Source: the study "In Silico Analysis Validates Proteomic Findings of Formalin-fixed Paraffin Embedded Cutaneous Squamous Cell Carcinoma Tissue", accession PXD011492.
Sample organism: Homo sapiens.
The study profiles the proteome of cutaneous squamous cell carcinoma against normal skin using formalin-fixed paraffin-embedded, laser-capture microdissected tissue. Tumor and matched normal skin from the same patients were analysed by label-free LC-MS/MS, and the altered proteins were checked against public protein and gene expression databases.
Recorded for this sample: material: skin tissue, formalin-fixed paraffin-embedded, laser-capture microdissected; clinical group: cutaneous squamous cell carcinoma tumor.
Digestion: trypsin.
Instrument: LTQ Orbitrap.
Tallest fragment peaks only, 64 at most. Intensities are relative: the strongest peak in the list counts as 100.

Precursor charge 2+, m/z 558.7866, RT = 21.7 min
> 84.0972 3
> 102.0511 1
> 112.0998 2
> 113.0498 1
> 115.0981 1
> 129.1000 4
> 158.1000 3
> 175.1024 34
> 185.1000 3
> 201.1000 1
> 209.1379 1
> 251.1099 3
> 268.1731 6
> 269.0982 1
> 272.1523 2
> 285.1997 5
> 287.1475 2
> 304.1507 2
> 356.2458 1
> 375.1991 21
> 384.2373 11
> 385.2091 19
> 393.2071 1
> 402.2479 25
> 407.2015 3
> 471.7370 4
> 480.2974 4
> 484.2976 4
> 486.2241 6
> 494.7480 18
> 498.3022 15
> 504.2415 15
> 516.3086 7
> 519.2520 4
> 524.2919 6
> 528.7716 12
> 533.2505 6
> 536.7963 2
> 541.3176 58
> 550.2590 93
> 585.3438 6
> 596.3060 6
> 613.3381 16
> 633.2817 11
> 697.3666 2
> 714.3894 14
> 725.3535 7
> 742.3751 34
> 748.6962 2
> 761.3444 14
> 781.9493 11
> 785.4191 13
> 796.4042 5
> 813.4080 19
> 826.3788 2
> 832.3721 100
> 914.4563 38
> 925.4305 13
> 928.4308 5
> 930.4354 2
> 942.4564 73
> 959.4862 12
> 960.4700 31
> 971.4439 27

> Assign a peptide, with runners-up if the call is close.
KRAQEEAER
Estimated confidence: 99%
Alternative assignments: n/a

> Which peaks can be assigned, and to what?
268.1731 [b2-17]; 285.1997 [b2]; 356.2458 [b3]; 375.1991 [y3]; 471.7370 [b8^2]; 484.2976 [b4]; 486.2241 [y4-18]; 494.7480 [y8^2]; 504.2415 [y4]; 585.3438 [a5]; 596.3060 [b5-17]; 613.3381 [b5]; 633.2817 [y5]; 714.3894 [a6]; 725.3535 [b6-17]; 742.3751 [b6]; 761.3444 [y6]; 785.4191 [a7]; 796.4042 [b7-17]; 813.4080 [b7]; 832.3721 [y7]; 925.4305 [b8-17]; 942.4564 [b8]; 971.4439 [y8-17]